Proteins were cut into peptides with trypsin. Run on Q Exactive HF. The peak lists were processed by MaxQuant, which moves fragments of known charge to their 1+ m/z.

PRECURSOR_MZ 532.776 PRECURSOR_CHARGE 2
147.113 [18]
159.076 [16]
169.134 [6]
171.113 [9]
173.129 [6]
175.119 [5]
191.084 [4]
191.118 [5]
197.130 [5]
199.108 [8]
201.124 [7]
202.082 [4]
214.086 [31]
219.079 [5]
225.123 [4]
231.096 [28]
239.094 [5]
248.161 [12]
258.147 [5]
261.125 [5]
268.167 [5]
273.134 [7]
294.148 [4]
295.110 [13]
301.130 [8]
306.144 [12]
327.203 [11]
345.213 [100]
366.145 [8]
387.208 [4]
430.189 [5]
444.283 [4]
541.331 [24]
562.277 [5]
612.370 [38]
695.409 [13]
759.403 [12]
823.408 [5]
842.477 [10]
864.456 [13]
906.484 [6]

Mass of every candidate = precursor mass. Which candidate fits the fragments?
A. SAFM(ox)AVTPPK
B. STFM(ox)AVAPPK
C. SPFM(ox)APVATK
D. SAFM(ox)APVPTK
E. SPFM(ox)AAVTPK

Option D: SAFM(ox)APVPTK. Ion matches (b and y): 7 for A, 1 for B, 2 for C, 10 for D and 3 for E.

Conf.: high, 99%
Annotated peaks: 147.113 y1 | 159.076 b2 | 169.134 internal-PV-CO | 171.113 internal-PT-CO | 191.084 internal-M(ox)A-CO | 197.130 internal-PV | 199.108 internal-PT | 219.079 internal-M(ox)A | 248.161 y2 | 268.167 internal-APV | 295.110 internal-FM(ox) | 306.144 b3 | 327.203 y3-H2O | 345.213 y3 | 444.283 y4 | 541.331 y5 | 612.370 y6 | 695.409 y7-CH4SO | 759.403 y7 | 842.477 y8-CH4SO | 906.484 y8